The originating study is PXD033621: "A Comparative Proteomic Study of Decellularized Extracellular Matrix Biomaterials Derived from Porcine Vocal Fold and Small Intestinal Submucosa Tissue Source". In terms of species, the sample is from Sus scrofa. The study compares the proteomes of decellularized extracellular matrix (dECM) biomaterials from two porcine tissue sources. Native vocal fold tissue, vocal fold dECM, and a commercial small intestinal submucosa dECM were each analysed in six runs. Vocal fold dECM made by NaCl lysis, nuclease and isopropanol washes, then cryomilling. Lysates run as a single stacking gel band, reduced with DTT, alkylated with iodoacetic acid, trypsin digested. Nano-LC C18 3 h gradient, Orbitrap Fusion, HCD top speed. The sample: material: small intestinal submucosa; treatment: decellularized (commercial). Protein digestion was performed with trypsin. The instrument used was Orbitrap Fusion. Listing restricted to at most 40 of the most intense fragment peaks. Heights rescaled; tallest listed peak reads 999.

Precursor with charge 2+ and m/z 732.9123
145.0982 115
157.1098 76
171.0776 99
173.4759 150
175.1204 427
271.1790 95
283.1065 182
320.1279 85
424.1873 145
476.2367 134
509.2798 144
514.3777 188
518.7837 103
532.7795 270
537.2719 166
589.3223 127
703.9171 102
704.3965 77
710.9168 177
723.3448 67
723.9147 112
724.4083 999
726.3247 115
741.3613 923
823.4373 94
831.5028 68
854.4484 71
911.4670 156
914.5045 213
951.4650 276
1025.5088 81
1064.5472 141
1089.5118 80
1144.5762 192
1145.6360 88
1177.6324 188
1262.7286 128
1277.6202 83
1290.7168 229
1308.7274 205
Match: RYQK(cm)STELLIR (favoured)
Measured neutral mass: 1463.810 Da
Fragment annotation: 175.1204 = y1 | 514.3777 = y4 | 831.5028 = y7 | 1308.7274 = y10 | 951.4650 = b7 | 476.2367 = b7^2 | 1064.5472 = b8 | 532.7795 = b8^2 | 1177.6324 = b9 | 589.3223 = b9^2 | 1290.7168 = b10 | 157.1098 = y1-18 | 271.1790 = y2-17 | 1262.7286 = a10 | 723.9147 = precursor-18^2 | 724.4083 = precursor-17^2